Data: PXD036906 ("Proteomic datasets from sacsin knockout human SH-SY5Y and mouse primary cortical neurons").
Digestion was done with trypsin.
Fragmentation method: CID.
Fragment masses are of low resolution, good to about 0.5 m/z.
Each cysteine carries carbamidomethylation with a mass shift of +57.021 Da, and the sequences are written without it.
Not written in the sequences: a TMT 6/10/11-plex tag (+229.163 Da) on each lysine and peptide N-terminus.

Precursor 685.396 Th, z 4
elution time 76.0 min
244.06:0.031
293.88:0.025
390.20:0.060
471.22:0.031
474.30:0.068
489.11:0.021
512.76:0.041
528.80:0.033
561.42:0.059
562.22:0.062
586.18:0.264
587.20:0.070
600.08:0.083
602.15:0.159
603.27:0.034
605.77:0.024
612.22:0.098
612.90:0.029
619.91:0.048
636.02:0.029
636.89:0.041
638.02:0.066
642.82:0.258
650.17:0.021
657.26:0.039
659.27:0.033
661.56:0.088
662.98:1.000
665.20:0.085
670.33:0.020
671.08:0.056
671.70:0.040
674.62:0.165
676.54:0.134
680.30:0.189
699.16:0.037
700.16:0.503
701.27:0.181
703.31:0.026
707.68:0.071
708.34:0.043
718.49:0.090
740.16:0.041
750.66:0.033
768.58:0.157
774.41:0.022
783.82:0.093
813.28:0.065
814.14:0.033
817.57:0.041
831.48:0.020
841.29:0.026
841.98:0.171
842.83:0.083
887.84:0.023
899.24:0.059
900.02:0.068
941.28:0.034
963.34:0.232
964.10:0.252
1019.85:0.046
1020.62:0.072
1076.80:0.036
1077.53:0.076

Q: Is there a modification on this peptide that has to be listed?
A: Modifications to report: none.

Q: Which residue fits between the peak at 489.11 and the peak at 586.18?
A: The observed gap, 97.07, agrees with the residue mass of proline (P), 97.05.

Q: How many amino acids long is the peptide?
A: 21 residues.

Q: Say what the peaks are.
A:
y_3 390.20
y_4 489.11
y_5 586.18
y_6 700.16
y_7 813.28
y_8 941.28
y_10^2 602.15
y_12^2 659.27
y_13^2 707.68
b_7^2 612.22
b_8^2 662.98
b_11^2 768.58
b_12^2 841.98
b_14^2 963.34
y_6 isotope 701.27
y_7 isotope 814.14

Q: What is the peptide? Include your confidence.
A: KPVVLEVTPGGFDQINPVTNR - 99%

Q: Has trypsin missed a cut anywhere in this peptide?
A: Zero.

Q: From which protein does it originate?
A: DnaJ heat shock protein family (Hsp40) member C13 (Dnajc13, D4AFX7), residues 126 to 146.

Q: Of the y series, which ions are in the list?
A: y3, y4, y5, y6, y7, y8, y10, y12 and y13.